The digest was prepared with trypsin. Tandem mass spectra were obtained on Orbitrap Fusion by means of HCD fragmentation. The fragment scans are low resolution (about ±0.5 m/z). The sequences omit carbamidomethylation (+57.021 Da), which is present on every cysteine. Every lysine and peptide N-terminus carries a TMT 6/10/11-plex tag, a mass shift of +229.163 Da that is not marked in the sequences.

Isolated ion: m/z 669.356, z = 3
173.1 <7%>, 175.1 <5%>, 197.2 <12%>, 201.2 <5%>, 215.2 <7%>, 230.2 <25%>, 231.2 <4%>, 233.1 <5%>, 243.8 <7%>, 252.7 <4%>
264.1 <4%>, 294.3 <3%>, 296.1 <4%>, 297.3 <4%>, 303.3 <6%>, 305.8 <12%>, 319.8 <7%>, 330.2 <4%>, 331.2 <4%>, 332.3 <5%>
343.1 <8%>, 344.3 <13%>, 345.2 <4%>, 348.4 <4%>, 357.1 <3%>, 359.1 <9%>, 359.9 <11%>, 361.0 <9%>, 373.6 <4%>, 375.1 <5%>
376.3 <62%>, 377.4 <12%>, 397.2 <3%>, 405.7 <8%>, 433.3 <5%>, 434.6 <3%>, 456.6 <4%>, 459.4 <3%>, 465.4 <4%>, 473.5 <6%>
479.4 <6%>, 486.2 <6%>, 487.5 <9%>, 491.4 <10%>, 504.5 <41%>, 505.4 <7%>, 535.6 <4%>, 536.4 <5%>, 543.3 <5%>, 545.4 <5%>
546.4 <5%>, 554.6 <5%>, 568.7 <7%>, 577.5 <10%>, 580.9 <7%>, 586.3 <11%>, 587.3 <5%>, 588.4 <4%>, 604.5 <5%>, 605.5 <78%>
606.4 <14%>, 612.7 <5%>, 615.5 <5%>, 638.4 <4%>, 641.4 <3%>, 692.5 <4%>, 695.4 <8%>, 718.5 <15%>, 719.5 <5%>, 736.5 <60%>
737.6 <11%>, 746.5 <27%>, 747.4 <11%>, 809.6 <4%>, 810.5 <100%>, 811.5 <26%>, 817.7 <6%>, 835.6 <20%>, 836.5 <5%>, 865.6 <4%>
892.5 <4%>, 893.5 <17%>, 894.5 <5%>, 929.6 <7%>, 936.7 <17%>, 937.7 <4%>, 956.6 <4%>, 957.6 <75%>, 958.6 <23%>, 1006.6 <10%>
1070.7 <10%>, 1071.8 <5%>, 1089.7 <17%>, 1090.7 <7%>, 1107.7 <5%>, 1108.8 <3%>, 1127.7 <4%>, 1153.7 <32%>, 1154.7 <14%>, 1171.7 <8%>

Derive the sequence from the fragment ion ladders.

Precursor neutral mass is 2005.046 Da (m/z 669.356, charge state 3+).

The y ladder begins at 19.018 (water plus a proton) and is read from the C-terminus:
y1 376.3: +357.3 = K(+229.16)
y2 504.5: +128.2 = Q
y3 605.5: +101.0 = T
y4 736.5: +131.0 = M
y5 835.6: +99.1 = V
y6 936.7: +101.1 = T
End of the y ladder to MH+: 1069.4 = an unassigned stretch

Reading the b ions from the N-terminus, with a proton (1.007) as the start:
b2 491.4: +490.4 = perhaps C(+57.02) + T, or F + N, or M(+15.99) + N, after taking off the terminal +229.16 (order unknown)
b3 638.4: +147.0 = F
b4 695.4: +57.0 = G
b5 810.5: +115.1 = D
b6 957.6: +147.1 = F
b7 1070.7: +113.1 = L/I
b8 1171.7: +101.0 = T

From these steps alone: [490.4]FGDFLTVMTQK. I and L are not distinguished.

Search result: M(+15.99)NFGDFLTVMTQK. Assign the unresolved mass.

(+229.16)-M(+15.99)N accounts for the 490.4 gap (calc. 490.241).
Whole peptide: calculated 2005.042 Da, measured 2005.046.

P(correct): 99%
Annotation: 376.3 -> y(1); 504.5 -> y(2); 605.5 -> y(3); 736.5 -> y(4); 835.6 -> y(5); 936.7 -> y(6); 491.4 -> b(2); 638.4 -> b(3); 695.4 -> b(4); 810.5 -> b(5); 957.6 -> b(6); 1070.7 -> b(7); 1171.7 -> b(8); 586.3 -> b(8)++; 487.5 -> y(2)-NH3; 718.5 -> y(4)-H2O; 1153.7 -> b(8)-H2O; 577.5 -> b(8)-H2O++; 505.4 -> y(2) iso1; 606.4 -> y(3) iso1; 737.6 -> y(4) iso1; 811.5 -> b(5) iso1; 836.5 -> y(5) iso1; 937.7 -> y(6) iso1; 958.6 -> b(6) iso1; 1071.8 -> b(7) iso1; 1154.7 -> b(8)-H2O iso1